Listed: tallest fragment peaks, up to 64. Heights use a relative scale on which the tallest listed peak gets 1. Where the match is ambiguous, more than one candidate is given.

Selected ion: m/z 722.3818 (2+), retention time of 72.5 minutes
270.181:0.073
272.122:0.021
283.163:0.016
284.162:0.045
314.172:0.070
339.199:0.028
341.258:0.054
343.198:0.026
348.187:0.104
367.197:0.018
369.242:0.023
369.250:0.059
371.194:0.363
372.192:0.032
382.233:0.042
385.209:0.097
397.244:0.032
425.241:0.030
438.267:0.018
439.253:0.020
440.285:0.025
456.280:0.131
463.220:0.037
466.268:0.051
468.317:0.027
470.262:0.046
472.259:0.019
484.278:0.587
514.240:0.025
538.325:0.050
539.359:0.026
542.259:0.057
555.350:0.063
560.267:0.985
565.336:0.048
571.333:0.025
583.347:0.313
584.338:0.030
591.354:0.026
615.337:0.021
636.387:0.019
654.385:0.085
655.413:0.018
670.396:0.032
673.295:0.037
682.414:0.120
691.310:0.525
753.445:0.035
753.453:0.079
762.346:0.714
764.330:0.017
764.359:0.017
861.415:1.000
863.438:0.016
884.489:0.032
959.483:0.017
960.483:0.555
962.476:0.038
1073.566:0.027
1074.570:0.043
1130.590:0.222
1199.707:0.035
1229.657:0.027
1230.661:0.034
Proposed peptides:
#1 DVVGLVVAMPDGSK(+57.02): 0.65
Observed mass: 1442.749 Da
Peak identities: y(8) = 861.415 | y(5) = 560.267 | y(7) = 762.346 | b(5) = 484.278 | y(9) = 960.483 | y(6) = 691.310 | b(4) = 371.194 | b(6) = 583.347 | y(11) = 1130.590 | a(5) = 456.280 | b(7) = 682.414 | y(3) = 348.187 | b(8) = 753.453 | int(VGL) = 270.181 | b(3) = 314.172 | a(6) = 555.350 | int(VVGL) = 369.250 | y(5)-18 = 542.259 | b(5)-18 = 466.268 | b(6)-18 = 565.336 | y(6)-18 = 673.295 | y(4) = 463.220 | y(12) iso1 = 1230.661 | b(9) = 884.489 | y(12) = 1229.657 | y(10) = 1073.566 | a(4) = 343.198 | y(12)^2+ = 615.337

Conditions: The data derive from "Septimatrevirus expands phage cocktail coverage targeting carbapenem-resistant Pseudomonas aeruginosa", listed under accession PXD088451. Proteins extracted in SDT buffer at 95°C, FASP digestion with trypsin, peptides extracted with formic acid/acetonitrile into PEG-preloaded vials; nanoLC (RSLC, 2-column, 108 min) DDA on timsTOF HT. The proteins had been digested by trypsin. Instrument: timsTOF HT.